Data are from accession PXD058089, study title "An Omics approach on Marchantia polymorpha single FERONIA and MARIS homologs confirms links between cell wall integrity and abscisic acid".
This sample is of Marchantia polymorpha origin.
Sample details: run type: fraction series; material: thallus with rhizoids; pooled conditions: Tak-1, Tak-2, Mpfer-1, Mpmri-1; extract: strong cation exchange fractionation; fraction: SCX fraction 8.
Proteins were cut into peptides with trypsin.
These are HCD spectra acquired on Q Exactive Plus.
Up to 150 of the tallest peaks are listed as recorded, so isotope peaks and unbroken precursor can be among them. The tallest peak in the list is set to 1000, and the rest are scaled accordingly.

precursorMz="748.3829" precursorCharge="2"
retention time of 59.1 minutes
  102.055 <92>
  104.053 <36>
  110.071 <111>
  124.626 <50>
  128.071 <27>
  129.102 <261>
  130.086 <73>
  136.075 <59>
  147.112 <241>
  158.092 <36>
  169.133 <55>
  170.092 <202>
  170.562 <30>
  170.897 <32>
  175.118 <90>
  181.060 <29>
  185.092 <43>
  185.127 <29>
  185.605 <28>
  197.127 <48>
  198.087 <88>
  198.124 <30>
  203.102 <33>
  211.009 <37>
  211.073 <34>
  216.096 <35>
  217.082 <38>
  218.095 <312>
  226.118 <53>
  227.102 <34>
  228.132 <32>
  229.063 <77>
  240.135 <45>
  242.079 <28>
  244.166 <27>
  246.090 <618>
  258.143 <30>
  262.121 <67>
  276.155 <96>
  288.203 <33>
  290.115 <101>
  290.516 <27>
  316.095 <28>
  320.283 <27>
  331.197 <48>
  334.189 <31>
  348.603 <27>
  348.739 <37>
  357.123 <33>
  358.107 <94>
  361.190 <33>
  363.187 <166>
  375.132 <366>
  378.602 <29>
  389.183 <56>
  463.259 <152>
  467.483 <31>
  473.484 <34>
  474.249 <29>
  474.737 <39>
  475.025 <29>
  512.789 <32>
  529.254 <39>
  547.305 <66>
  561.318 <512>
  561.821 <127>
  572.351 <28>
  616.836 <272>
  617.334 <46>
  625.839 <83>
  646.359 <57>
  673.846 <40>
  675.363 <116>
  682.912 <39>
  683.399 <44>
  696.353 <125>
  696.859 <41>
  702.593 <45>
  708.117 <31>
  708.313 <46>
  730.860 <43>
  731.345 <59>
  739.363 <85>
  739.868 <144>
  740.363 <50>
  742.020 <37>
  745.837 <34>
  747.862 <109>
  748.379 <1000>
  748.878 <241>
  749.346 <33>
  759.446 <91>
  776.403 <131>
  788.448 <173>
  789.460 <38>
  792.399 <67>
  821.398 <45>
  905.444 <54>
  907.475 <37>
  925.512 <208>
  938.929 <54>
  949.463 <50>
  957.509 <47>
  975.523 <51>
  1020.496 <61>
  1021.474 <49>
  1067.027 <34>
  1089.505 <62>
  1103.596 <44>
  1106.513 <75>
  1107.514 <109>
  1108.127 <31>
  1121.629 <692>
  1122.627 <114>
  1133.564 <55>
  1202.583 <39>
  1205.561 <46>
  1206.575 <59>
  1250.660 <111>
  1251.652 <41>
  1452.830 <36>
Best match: NMEPVHLQALSEK (prob. 99%)
PTMs: none
Monoisotopic mass: 1494.7501 Da
Mass error: +0.8 ppm
Cleavages seen: 11 of 12
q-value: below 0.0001
Observed mass: 1494.751 Da
Order not shown by the fragments: N1-M2
What each peak is: E immonium (102.055), M immonium (104.053), H immonium (110.071), y1-H2O+ (129.102), y1-NH3+ (130.086), y1+ (147.112), internal-PV-CO (169.133), internal-AL (185.127), internal-PV (197.127), internal-SE (217.082), a2+ (218.095), internal-EP (227.102), b2-NH3+ (229.063), b2+ (246.090), y2-H2O+ (258.143), y2+ (276.155), internal-PVH (334.189), b3-H2O+ (357.123), b3-NH3+ (358.107), y3+ (363.187), b3+ (375.132), y8++ (463.259), y9++ (512.789), y5+ (547.305), y10++ (561.318), y10++ M+1 (561.821), y11-H2O++ (616.836), y11-H2O++ M+1 (617.334), y11++ (625.839), y6+ (675.363), b6+ (708.313), precursor-H2O++ (739.363), precursor-NH3++ (739.868), precursor-NH3++ M+1 (740.363), precursor++ (748.379), precursor++ M+1 (748.878), y7+ (788.448), b7+ (821.398), y8+ (925.512), b8+ (949.463), b9+ (1020.496), y10+ (1121.629), y10+ M+1 (1122.627), b10+ (1133.564), b11-H2O+ (1202.583), y11+ (1250.660), y11+ M+1 (1251.652)